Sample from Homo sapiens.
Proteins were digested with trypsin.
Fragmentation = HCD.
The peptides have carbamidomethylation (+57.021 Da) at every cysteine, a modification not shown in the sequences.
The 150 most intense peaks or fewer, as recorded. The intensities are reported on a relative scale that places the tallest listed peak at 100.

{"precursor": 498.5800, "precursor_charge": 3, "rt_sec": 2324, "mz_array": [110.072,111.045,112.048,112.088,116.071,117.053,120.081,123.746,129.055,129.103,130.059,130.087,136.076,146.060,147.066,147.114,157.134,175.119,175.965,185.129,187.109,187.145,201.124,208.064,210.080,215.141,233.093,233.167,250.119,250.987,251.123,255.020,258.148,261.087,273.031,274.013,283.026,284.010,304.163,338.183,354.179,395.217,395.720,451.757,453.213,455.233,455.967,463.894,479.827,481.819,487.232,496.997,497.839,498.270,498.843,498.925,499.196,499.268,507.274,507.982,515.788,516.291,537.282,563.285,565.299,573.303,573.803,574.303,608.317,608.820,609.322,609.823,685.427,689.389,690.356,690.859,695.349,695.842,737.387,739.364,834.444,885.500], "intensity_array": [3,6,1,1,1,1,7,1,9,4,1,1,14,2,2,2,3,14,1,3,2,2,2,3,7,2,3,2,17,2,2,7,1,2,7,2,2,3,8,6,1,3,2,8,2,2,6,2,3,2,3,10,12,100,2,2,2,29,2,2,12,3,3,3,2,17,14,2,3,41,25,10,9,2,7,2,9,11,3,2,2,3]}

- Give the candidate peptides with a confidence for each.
  NYADQISRLEER (probable, 90%)

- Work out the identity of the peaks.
  y1 at 175.119, y2 at 304.163, y6++ at 395.217, y7++ at 451.757, y8++ at 515.788, y9++ at 573.303, y10++ at 608.820, y11++ at 690.356, y8-NH3++ at 507.274, b2-NH3 at 261.087, a2 at 250.119, internal IS at 201.124, imm(R-NH3) at 112.088, imm(Y) at 136.076, a2 isotope at 251.123, y6++ isotope at 395.720, y8++ isotope at 516.291, y9++ isotope at 573.803, y9++ 2nd isotope at 574.303, y10++ isotope at 609.322, y10++ 2nd isotope at 609.823, y11++ isotope at 690.859

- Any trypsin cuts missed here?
  1, C-terminal to R8.

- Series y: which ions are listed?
  y1, y2, y6, y7, y8, y9, y10 and y11.

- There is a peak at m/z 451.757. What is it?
  For m/z 451.757, the assignment is y7++: the last 7 residues (ISRLEER), charge 2+.